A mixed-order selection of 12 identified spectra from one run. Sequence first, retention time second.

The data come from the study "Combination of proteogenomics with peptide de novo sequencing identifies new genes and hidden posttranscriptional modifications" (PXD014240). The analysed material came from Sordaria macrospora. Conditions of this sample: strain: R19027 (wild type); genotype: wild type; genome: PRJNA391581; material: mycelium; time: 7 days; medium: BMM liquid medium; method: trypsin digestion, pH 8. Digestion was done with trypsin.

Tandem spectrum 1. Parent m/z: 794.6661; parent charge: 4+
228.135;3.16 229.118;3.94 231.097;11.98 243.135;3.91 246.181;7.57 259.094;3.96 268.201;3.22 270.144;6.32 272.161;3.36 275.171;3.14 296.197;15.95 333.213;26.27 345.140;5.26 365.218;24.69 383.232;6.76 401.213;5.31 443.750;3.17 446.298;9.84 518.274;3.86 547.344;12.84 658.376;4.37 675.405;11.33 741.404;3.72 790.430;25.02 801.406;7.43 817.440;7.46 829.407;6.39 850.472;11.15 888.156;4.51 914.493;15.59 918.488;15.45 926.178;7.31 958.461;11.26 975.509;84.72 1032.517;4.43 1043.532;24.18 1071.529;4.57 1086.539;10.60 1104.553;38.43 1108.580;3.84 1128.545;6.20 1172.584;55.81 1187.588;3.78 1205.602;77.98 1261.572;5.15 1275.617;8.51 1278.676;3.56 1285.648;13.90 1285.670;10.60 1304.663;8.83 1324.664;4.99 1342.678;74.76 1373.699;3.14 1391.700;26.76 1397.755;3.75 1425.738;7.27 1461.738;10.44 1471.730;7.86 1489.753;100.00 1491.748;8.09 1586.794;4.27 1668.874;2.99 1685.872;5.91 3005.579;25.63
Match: TIM(+15.99)RPWIEELGFPVVSVTEGQDQTLSVK (prob. 99%)
Fragment matches:
mz,ion
246.181,y2
333.213,y3
446.298,y4
547.344,y5
675.405,y6
790.430,y7
918.488,y8
975.509,y9
1104.553,y10
1205.602,y11
1304.663,y12
1391.700,y13
518.274,b4
801.406,b6
914.493,b7
1043.532,b8
1172.584,b9
1285.670,b10
1342.678,b11
1489.753,b12
1586.794,b13
1685.872,b14
658.376,y6-NH3
1086.539,y10-H2O
1187.588,y11-H2O
1373.699,y13-H2O
1108.580,b9-CH4SO
1278.676,b11-CH4SO
1324.664,b11-H2O
1471.730,b12-H2O
231.097,internal TE
243.135,internal IE
259.094,internal EE
296.197,internal PVV
345.140,internal DQT
RT (min): 88.6

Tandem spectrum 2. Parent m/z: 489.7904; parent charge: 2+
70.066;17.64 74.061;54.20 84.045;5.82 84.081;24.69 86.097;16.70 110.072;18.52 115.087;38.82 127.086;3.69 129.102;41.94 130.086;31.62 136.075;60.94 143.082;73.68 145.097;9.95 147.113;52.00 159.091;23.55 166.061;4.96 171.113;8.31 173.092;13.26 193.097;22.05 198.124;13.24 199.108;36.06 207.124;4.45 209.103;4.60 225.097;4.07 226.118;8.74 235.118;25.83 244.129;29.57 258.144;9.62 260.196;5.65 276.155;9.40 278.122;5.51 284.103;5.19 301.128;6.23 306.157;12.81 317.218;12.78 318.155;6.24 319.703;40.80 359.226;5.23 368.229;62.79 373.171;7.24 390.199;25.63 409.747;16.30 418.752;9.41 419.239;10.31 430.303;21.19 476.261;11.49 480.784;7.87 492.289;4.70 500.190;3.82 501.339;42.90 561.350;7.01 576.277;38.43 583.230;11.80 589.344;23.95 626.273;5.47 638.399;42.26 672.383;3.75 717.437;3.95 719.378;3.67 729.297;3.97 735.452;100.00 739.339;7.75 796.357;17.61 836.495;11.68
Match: AATPHAIGLK (prob. 99%)
Fragment matches:
mz,ion
147.113,y1
260.196,y2
317.218,y3
430.303,y4
501.339,y5
638.399,y6
319.703,y6 2+
735.452,y7
368.229,y7 2+
836.495,y8
418.752,y8 2+
143.082,b2
244.129,b3
719.378,b8
129.102,y1-H2O
130.086,y1-NH3
409.747,y8-H2O 2+
226.118,b3-H2O
115.087,a2
480.784,precursor-H2O 2+
145.097,internal AT-CO
171.113,internal IG
173.092,internal AT
199.108,internal TP
207.124,internal PH-CO
209.103,internal HA
235.118,internal PH
306.157,internal PHA
419.239,internal PHAI
476.261,internal PHAIG
589.344,internal PHAIGL
70.066,P immonium
74.061,T immonium
84.081,K-NH3 immonium
86.097,L/I immonium
110.072,H immonium
Likely also present: GM(+15.99)HSATAGYWNEK, 3+, precursor 489.88. Ions: y2 276.155, y3 390.199, b5 500.190, y4 576.277, b8 729.297, y5 739.339, y6 796.357
RT (min): 12.2

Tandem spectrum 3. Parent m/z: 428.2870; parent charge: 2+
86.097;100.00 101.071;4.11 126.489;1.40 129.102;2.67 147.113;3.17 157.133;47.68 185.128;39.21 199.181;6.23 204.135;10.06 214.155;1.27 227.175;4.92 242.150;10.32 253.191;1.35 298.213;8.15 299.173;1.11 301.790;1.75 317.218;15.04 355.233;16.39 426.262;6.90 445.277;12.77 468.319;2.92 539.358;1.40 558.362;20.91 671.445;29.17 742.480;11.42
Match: LALLQIGK (prob. 99%)
Fragment matches:
mz,ion
147.113,y1
204.135,y2
317.218,y3
445.277,y4
558.362,y5
671.445,y6
742.480,y7
185.128,b2
298.213,b3
539.358,b5
129.102,y1-H2O
157.133,a2
199.181,internal LL-CO
214.155,internal LQ-CO
227.175,internal LL
242.150,internal LQ
299.173,internal QIG
355.233,internal LLQ
468.319,internal LLQI
86.097,L/I immonium
101.071,Q immonium
RT (min): 52.1

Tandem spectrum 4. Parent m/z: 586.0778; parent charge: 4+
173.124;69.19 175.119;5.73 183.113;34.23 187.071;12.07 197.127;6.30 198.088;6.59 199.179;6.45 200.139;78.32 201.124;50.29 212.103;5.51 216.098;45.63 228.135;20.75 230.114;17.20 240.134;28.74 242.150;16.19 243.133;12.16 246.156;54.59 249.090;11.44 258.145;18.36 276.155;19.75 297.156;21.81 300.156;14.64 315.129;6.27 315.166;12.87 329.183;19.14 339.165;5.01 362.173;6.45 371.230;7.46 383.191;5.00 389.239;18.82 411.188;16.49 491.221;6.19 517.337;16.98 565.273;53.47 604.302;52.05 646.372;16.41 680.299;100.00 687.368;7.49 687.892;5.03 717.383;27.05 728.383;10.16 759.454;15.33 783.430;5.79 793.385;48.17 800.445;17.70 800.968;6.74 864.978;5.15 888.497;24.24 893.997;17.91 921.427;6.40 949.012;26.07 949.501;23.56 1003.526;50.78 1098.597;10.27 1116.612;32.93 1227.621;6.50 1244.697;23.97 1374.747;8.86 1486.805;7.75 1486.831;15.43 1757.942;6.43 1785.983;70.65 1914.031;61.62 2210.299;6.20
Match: VTNLQGELLEKLDELEKIEK (prob. 99%)
Fragment matches:
mz,ion
276.155,y2
389.239,y3
517.337,y4
646.372,y5
759.454,y6
888.497,y7
1003.526,y8
1116.612,y9
1244.697,y10
687.368,y11 2+
1486.831,y12
864.978,y14 2+
1785.983,y15
1914.031,y16
201.124,b2
315.166,b3
258.145,y2-H2O
371.230,y3-H2O
1098.597,y9-H2O
949.012,y16-NH3 2+
183.113,b2-H2O
297.156,b3-H2O
300.156,internal GEL
315.129,internal QGE
329.183,internal TNL
RT (min): 79.4

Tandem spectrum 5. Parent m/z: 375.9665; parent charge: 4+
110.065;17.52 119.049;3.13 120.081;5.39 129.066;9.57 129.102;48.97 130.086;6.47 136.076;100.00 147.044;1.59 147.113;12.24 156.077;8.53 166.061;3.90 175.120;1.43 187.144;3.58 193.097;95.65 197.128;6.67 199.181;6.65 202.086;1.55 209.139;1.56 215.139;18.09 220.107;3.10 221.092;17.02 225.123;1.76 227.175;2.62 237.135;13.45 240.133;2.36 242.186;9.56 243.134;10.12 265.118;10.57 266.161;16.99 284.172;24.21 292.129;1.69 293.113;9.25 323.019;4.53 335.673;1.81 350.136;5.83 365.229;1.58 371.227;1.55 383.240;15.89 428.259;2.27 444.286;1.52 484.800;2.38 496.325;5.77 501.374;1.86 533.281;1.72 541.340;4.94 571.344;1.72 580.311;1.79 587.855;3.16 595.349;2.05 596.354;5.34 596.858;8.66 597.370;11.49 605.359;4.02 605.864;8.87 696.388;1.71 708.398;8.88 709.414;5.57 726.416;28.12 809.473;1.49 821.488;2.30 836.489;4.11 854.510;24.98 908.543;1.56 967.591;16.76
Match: AGYEILKETIVHK (prob. 99%)
Fragment matches:
mz,ion
147.113,y1
284.172,y2
383.240,y3
496.325,y4
597.370,y5
726.416,y6
854.510,y7
967.591,y8
605.359,y10 2+
129.066,b2
292.129,b3
129.102,y1-H2O
130.086,y1-NH3
266.161,y2-H2O
365.229,y3-H2O
708.398,y6-H2O
596.354,y10-H2O 2+
187.144,internal TI-CO
193.097,internal GY-CO
197.128,internal TI-H2O
199.181,internal IL-CO
209.139,internal VH-CO
215.139,internal TI
221.092,internal GY
225.123,internal EI-H2O
227.175,internal IL
237.135,internal VH
242.186,internal LK
243.134,internal EI
265.118,internal YE-CO
293.113,internal YE
350.136,internal GYE
371.227,internal LKE
136.076,Y immonium
RT (min): 36.5

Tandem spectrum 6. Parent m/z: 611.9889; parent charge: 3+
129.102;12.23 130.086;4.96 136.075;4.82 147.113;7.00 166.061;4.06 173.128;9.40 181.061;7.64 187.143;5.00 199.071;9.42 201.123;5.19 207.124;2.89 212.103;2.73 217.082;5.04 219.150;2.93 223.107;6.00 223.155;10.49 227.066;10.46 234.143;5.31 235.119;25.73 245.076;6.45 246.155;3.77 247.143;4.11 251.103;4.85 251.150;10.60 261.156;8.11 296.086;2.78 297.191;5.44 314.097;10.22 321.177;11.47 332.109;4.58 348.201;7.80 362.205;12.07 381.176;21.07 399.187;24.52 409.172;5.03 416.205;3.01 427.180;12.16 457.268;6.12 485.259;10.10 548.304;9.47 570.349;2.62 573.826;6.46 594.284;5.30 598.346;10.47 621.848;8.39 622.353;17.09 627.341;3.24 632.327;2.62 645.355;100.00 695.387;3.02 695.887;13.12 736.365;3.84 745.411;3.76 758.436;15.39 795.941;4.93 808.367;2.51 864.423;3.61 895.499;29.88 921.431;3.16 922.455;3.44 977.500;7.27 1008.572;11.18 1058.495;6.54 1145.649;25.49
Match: EDSIFPHIHLPGGISSK (prob. 99%)
Fragment matches:
mz,ion
147.113,y1
234.143,y2
321.177,y3
548.304,y6
645.355,y7
758.436,y8
895.499,y9
1008.572,y10
1145.649,y11
621.848,y12 2+
695.387,y13 2+
245.076,b2
332.109,b3
129.102,y1-H2O
130.086,y1-NH3
627.341,y7-H2O
227.066,b2-H2O
314.097,b3-H2O
427.180,b4-H2O
808.367,b7-H2O
1058.495,b9-H2O
217.082,a2
173.128,internal SI-CO
201.123,internal SI
207.124,internal PH-CO
212.103,internal PGG
223.155,internal HI-CO
235.119,internal PH
251.150,internal HI
348.201,internal PHI
485.259,internal PHIH
598.346,internal PHIHL
RT (min): 59.9

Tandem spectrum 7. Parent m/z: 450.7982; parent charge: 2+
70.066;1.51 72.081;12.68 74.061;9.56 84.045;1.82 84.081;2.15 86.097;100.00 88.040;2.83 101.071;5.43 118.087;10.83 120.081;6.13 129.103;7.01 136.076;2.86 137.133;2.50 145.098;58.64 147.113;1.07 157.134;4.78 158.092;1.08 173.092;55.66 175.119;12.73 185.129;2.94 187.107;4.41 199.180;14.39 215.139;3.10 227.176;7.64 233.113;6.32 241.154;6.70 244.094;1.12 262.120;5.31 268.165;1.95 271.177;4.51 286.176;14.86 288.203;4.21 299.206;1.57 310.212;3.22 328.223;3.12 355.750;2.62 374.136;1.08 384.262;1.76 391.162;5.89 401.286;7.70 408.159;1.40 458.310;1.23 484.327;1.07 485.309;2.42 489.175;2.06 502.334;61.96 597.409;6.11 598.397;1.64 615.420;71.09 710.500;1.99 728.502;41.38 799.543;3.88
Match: TAILTLLR (prob. 99%)
Fragment matches:
mz,ion
175.119,y1
288.203,y2
401.286,y3
502.334,y4
615.420,y5
728.502,y6
799.543,y7
173.092,b2
286.176,b3
158.092,y1-NH3
271.177,y2-NH3
384.262,y3-NH3
484.327,y4-H2O
485.309,y4-NH3
597.409,y5-H2O
598.397,y5-NH3
299.206,y5-H2O 2+
355.750,y6-H2O 2+
268.165,b3-H2O
74.061,a1
145.098,a2
157.134,internal AI-CO
185.129,internal AI
199.180,internal IL-CO
215.139,internal LT
227.176,internal IL
310.212,internal ILT-H2O
328.223,internal ILT
86.097,L/I immonium
RT (min): 58.9

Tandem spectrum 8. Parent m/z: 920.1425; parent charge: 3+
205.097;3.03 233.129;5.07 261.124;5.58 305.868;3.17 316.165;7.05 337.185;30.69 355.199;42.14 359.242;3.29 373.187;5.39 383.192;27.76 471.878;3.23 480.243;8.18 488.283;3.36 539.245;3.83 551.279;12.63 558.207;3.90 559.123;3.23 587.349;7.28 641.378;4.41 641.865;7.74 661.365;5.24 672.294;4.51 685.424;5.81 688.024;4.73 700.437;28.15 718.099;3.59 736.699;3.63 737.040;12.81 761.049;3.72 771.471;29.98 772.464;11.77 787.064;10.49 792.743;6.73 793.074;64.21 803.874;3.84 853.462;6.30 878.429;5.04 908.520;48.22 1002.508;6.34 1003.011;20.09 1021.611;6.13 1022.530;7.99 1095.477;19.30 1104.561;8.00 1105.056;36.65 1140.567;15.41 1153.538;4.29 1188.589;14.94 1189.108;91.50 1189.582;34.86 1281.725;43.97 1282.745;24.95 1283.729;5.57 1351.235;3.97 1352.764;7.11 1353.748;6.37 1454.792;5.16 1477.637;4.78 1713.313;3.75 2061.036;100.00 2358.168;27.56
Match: (-17.03)-QGTIPAFGPSDHNTAPYLHAIVEALR (prob. 90%)
Fragment matches:
mz,ion
359.242,y3
488.283,y4
587.349,y5
700.437,y6
771.471,y7
908.520,y8
1021.611,y9
1281.725,y11
641.378,y11 2+
1352.764,y12
1002.508,y18 2+
2061.036,y19
1104.561,y20 2+
1188.589,y22 2+
383.192,b4
480.243,b5
551.279,b6
2358.168,y22-H2O
355.199,a4
205.097,internal FG
233.129,internal PY-CO
261.124,internal PY
316.165,internal PAF
373.187,internal PAFG
RT (min): 91.2

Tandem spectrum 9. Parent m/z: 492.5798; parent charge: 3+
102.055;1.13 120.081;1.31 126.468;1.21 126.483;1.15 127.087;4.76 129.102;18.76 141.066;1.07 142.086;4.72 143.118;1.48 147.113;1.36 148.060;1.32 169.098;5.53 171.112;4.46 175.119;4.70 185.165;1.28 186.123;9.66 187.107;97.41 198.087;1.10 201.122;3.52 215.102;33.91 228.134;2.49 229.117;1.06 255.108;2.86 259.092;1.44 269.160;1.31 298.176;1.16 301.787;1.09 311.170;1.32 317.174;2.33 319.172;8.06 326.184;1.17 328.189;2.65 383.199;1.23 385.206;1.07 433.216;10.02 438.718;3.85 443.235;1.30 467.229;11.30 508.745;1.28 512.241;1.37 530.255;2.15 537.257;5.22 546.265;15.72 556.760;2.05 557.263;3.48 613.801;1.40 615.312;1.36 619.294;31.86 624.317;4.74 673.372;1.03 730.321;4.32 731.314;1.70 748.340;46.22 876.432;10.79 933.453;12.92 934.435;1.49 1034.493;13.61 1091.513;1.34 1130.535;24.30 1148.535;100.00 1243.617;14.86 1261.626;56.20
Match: DVLGGTGKEWNGSR (prob. 99%)
Fragment matches:
mz,ion
175.119,y1
319.172,y3
433.216,y4
619.294,y5
748.340,y6
876.432,y7
438.718,y7 2+
933.453,y8
467.229,y8 2+
1034.493,y9
1091.513,y10
546.265,y10 2+
1148.535,y11
1261.626,y12
215.102,b2
328.189,b3
385.206,b4
730.321,y6-H2O
731.314,y6-NH3
508.745,y9-H2O 2+
537.257,y10-H2O 2+
1130.535,y11-H2O
1243.617,y12-H2O
187.107,a2
143.118,internal LG-CO
171.112,internal LG
186.123,internal GK
228.134,internal LGG
102.055,E immonium
RT (min): 26.7

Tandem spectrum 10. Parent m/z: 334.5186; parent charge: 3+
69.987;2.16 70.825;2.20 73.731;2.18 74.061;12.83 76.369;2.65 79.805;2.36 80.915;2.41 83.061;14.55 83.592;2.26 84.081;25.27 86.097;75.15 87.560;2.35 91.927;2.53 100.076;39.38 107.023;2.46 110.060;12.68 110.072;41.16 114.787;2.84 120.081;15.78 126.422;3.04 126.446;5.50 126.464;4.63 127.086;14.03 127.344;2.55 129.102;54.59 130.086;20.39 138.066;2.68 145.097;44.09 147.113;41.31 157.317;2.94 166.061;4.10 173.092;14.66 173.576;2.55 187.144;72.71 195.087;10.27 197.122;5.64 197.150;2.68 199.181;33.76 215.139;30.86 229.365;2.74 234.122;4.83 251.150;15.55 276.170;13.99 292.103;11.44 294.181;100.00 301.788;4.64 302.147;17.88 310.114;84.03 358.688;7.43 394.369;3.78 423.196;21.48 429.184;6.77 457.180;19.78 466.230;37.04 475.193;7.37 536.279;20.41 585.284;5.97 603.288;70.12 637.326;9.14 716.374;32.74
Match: ATLIHGDFK (prob. 99%)
Fragment matches:
mz,ion
147.113,y1
74.061,y1 2+
294.181,y2
466.230,y4
603.288,y5
302.147,y5 2+
716.374,y6
358.688,y6 2+
173.092,b2
129.102,y1-H2O
130.086,y1-NH3
276.170,y2-H2O
145.097,a2
187.144,internal TL-CO
195.087,internal HG
215.139,internal TL
251.150,internal IH
310.114,internal HGD
423.196,internal IHGD
457.180,internal HGDF
84.081,K-NH3 immonium
86.097,L/I immonium
110.072,H immonium
120.081,F immonium
RT (min): 18.6

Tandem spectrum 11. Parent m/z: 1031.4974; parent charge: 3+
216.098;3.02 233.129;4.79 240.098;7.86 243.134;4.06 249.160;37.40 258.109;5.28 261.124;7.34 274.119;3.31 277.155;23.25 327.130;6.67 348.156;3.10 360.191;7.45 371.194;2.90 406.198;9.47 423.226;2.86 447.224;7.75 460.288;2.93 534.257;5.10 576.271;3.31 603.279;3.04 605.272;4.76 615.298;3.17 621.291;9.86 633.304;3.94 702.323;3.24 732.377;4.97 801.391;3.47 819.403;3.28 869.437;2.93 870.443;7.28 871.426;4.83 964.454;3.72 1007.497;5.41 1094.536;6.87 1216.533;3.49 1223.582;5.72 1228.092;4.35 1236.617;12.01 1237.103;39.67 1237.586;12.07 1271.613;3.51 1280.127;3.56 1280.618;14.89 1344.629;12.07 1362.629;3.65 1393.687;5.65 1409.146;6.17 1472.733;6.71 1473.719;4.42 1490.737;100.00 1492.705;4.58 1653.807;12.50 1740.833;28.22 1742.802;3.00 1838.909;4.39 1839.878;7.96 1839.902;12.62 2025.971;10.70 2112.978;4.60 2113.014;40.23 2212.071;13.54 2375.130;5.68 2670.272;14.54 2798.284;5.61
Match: YLEQSPYVSWVSYPGLESHGSHENAKK (prob. 99%)
Fragment matches:
mz,ion
460.288,y4
870.443,y8
1007.497,y9
1094.536,y10
1223.582,y11
1393.687,y13
1490.737,y14
1653.807,y15
1740.833,y16
1839.902,y17
2025.971,y18
2113.014,y19
2212.071,y20
2375.130,y21
1236.617,y22 2+
1280.127,y23 2+
277.155,b2
406.198,b3
534.257,b4
621.291,b5
1472.733,y14-H2O
1473.719,y14-NH3
1228.092,y22-NH3 2+
1271.613,y23-NH3 2+
2670.272,y24-NH3
603.279,b5-H2O
249.160,a2
216.098,internal QS
233.129,internal PY-CO
240.098,internal EQ-H2O
243.134,internal LE
258.109,internal EQ
261.124,internal PY
274.119,internal SW
348.156,internal SPY
360.191,internal PYV
371.194,internal LEQ
447.224,internal SPYV
633.304,internal PYVSW
732.377,internal PYVSWV
RT (min): 50.3

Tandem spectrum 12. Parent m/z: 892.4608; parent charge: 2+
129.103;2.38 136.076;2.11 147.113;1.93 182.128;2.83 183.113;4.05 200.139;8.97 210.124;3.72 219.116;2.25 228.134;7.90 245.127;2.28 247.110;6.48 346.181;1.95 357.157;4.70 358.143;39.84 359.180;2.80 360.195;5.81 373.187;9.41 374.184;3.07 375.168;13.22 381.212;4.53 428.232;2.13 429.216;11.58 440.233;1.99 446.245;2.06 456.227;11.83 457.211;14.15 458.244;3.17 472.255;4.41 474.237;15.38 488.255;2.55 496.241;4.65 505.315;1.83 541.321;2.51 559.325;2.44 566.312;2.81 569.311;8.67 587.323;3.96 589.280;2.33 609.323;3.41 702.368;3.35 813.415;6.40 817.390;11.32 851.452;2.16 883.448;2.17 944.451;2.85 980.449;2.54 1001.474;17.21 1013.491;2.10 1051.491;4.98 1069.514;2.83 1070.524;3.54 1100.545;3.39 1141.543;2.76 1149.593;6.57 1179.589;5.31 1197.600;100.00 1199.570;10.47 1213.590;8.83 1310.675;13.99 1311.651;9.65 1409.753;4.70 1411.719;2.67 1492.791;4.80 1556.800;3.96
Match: QVM(+15.99)VIPVGMGFLDYAK (prob. 99%)
Fragment matches:
mz,ion
147.113,y1
381.212,y3
496.241,y4
609.323,y5
813.415,y7
944.451,y8
1001.474,y9
1100.545,y10
1197.600,y11
1310.675,y12
1409.753,y13
1556.800,y14
228.134,b2
375.168,b3
474.237,b4
587.323,b5
129.103,y1-H2O
1179.589,y11-H2O
1492.791,y14-CH4SO
210.124,b2-H2O
357.157,b3-H2O
358.143,b3-NH3
456.227,b4-H2O
457.211,b4-NH3
569.311,b5-H2O
200.139,a2
446.245,a4
559.325,a5
883.448,precursor-H2O 2+
219.116,internal VM(+15.99)-CO
247.110,internal VM(+15.99)
346.181,internal VM(+15.99)V
360.195,internal M(+15.99)VI
589.280,internal PVGMGF
136.076,Y immonium
RT (min): 86.7